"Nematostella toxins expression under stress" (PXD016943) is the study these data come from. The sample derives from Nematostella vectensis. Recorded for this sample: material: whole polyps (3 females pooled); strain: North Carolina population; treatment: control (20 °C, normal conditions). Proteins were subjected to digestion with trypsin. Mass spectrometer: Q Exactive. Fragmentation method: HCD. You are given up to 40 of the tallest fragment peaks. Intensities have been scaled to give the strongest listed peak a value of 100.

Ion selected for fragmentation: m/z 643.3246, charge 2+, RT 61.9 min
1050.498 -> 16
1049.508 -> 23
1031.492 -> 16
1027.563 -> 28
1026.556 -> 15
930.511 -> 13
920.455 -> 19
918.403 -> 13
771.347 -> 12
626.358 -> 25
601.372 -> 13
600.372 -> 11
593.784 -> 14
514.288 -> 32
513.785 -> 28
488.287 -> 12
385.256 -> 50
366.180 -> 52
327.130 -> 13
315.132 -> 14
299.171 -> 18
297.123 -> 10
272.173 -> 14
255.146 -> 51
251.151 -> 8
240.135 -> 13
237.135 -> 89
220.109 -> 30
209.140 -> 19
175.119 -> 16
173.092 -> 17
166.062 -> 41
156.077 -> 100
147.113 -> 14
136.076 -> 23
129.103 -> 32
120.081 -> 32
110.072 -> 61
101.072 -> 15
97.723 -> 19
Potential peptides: {"VHEYGGGAFLVH": "high, 99%"}
Modified residues: none | Chemical formula: C60H84N16O16 | Calculated mass: 1284.6251 Da | Precursor error: +7.4 ppm | Share of listed intensity explained: 50% | Bonds covered: 7 of 11 | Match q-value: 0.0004 | Observed mass: 1284.635 Da | Termini: one end was not made by the enzyme
Peak labels: Imm-H = 110.07; Imm-F = 120.08; Imm-Y = 136.08; y(1) = 156.08; a(2) = 209.14; b(2) = 237.14; y(2) = 255.15; b(3) = 366.18; y(11)++ = 593.78; b(8) = 771.35; b(9) = 918.40; y(9) = 920.46; b(10) = 1031.49; y(10) = 1049.51